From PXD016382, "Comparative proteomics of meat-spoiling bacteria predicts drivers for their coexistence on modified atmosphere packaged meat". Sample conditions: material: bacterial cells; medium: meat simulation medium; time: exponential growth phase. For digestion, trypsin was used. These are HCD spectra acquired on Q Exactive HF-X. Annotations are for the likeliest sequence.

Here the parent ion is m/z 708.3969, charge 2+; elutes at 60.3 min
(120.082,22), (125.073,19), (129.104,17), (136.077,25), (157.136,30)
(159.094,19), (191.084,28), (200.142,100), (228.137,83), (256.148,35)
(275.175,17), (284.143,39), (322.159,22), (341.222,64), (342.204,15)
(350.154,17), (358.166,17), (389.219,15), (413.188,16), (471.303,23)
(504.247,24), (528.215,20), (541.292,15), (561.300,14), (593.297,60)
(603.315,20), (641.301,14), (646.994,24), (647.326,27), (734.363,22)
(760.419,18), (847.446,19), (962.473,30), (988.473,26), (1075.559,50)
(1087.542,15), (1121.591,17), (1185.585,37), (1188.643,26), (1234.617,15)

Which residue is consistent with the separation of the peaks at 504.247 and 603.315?
Here the gap is 99.068, a match for valine (V) with its residue mass of 99.068.

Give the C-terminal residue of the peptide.
It is lysine (K).

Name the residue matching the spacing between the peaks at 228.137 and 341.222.
Difference 113.085, in line with leucine or isoleucine (L/I) (residue mass 113.084).

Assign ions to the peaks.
{"y2 +QK": 275.175, "y3 +N": 389.219, "y4 +D": 504.247, "y5 +V": 603.315, "y6 +M": 734.363, "y7 +L": 847.446, "y8 +D": 962.473, "y9 +L": 1075.559, "y10 +I": 1188.643, "b2 +NL": 228.137, "b3 +I": 341.222, "y1-H2O": 129.104, "a2": 200.142, "internal ILD": 342.204}

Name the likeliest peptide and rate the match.
NLILDLMVDNQK
Match probability: 0.90
Further peaks fit a co-eluting peptide: YWASLGDVFVNDAFGTAHR, 3+, precursor 709.35. Ions: b2 350.154, y5 541.292, y9 988.473, y10 1087.542, y11 1234.617